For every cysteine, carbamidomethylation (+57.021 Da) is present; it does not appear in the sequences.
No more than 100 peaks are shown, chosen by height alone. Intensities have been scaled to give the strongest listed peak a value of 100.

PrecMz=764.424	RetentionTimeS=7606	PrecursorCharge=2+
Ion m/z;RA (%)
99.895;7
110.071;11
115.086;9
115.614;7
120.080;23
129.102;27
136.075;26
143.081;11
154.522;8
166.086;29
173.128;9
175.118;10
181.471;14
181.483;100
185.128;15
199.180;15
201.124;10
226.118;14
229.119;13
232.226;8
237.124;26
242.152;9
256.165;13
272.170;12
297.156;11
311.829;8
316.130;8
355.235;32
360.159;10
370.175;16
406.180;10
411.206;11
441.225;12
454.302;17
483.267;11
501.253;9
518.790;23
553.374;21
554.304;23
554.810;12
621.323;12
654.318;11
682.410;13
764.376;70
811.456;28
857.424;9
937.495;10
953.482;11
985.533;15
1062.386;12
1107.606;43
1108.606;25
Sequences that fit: {"LLQVVEEPQALAAF": 0.99}
Formula: C71H114N16O21 | Intensity explained: 32% | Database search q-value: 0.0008 | Precursor neutral mass: 1526.833 Da
Peaks accounted for: F immonium at 120.08; y1 at 166.09; a2 at 199.18; y2 at 237.12; int. ALA at 256.17; int. PQA at 297.16; b3 at 355.24; b4 at 454.30; b5 at 553.37; b6 at 682.41; b7 at 811.46; b10 at 1107.61; b10 isotope at 1108.61

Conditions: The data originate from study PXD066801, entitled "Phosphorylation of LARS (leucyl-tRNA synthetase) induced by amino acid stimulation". Sample source (organism): Homo sapiens. Protein digestion was performed with trypsin. Mass spectrometer: Orbitrap Eclipse.